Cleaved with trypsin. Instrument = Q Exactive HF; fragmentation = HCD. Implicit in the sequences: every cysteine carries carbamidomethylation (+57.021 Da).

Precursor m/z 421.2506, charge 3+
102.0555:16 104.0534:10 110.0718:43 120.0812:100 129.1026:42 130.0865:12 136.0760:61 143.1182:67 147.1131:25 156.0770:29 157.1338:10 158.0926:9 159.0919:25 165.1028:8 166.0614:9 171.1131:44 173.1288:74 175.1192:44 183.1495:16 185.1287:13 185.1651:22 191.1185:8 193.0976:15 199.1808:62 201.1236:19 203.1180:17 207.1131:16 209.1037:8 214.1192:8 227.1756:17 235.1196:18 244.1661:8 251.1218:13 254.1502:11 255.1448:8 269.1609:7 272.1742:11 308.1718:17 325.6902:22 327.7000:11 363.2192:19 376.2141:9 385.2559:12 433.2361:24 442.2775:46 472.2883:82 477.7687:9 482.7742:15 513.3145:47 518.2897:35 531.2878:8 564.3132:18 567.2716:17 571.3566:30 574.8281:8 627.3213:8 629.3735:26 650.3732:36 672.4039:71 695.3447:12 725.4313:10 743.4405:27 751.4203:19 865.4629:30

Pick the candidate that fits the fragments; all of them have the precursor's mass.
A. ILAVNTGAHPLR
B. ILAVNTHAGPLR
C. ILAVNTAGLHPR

B fits best. Number of matched b and y ions: 12 for A, 14 for B and 12 for C.

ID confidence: firm, 99%
Explained peaks: 175.12 = y1 | 385.26 = y3 | 442.28 = y4 | 513.31 = y5 | 650.37 = y6 | 325.69 = y6^2+ | 751.42 = y7 | 376.21 = y7^2+ | 865.46 = y8 | 433.24 = y8^2+ | 482.77 = y9^2+ | 518.29 = y10^2+ | 574.83 = y11^2+ | 227.18 = b2 | 158.09 = y1-NH3 | 199.18 = a2 | 110.07 = imm(H)